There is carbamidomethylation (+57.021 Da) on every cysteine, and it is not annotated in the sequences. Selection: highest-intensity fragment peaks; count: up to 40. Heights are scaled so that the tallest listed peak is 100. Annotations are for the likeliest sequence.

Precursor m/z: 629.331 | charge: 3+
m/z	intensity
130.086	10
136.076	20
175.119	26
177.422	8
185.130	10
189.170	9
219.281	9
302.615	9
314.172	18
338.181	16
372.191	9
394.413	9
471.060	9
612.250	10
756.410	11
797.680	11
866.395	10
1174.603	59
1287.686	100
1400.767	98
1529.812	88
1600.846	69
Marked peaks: immonium Y = 136.076, y1 = 175.119, internal LA = 185.130, internal LAE = 314.172, y2 = 338.181, y13-H2O²⁺ = 756.410, y10 = 1174.603, y11 = 1287.686, y12 = 1400.767, y13 = 1529.812, y14 = 1600.846
Shortlist:
1. GDLAELLSAQAPRPEYR (prob. 90%)
Molecular formula: C82H132N24O27
Matched intensity: 83%
Bond coverage: 7 of 16
Species: Pseudomonas aeruginosa
Measured neutral mass: 1884.971 Da
Order not shown by the fragments: G1-L3, S8-E15

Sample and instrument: This one is from Pseudomonas aeruginosa BWHPSA046. The sample: strain: PAO1; material: total cell lysate; extract: streptavidin enrichment of desthiobiotin-clicked proteins. The peptides result from digestion with trypsin. Spectrometer: Q Exactive Plus. Processing: isotope clusters collapsed and converted to charge 1; other peaks left as measured.